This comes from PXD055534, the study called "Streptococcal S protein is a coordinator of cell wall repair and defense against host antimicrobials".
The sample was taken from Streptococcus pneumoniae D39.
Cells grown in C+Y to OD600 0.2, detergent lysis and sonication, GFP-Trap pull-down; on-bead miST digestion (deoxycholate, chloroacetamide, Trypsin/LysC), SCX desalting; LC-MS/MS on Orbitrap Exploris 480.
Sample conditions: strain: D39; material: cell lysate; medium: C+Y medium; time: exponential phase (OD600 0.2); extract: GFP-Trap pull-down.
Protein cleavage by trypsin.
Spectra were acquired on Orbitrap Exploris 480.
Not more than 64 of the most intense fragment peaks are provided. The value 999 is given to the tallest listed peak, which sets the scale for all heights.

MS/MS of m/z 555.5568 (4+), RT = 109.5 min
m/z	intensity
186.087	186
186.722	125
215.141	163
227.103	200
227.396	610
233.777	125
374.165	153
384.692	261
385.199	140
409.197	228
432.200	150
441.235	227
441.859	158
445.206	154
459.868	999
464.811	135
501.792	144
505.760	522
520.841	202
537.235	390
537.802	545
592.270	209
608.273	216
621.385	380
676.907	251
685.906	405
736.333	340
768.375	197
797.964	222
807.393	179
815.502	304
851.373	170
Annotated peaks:
815.502  y7+
621.385  y11++
685.906  y12++ +E
537.235  b4+
608.273  b5+ +A
736.333  b6+ +Q
676.907  y12-H2O++
797.964  y14-NH3++
Ranking:
- YPEFAQLEGQLKGIEQLKK: 90%
Formula: C102H163N25O30; Precursor error: -0.8 ppm; Backbone bonds with an ion: 6 of 18; From protein: ATP-dependent 6-phosphofructokinase (pfkA, Q04L24); Location: 73-91; Observed mass: 2218.198 Da; Order not shown by the fragments: Y1-F4, G9-K12, G13-K19